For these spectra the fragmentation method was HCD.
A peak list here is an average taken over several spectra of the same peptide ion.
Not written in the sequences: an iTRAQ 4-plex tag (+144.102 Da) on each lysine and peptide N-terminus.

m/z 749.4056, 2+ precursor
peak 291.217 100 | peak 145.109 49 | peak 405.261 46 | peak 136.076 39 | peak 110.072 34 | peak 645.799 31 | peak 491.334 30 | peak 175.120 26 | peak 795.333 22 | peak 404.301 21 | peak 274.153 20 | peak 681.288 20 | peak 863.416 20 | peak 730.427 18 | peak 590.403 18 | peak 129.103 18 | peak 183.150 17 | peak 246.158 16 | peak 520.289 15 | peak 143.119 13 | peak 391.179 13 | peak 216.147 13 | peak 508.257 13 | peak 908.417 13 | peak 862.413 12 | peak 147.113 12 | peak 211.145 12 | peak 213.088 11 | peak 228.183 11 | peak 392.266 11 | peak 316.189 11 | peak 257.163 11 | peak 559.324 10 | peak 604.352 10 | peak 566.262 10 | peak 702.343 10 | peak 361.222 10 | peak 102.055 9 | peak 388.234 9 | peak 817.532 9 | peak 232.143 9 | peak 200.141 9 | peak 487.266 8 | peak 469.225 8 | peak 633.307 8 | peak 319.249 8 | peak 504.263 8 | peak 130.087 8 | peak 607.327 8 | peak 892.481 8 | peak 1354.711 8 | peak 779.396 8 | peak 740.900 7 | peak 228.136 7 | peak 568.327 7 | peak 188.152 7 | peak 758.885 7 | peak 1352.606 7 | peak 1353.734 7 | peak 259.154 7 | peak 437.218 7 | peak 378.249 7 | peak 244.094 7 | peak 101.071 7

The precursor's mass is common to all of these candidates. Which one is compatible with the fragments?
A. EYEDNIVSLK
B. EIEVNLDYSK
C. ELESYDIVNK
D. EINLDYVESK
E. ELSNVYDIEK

EYEDNIVSLK (A).

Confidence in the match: 0.99
Peak annotations: 102.055 E immonium | 136.076 Y immonium | 145.109 whole tag | 246.158 a1 | 274.153 b1 | 291.217 y1 | 404.301 y2 | 437.218 b2 | 491.334 y3 | 566.262 b3 | 590.403 y4 | 681.288 b4 | 740.900 precursor-NH3(2+) | 795.333 b5 | 817.532 y6 | 908.417 b6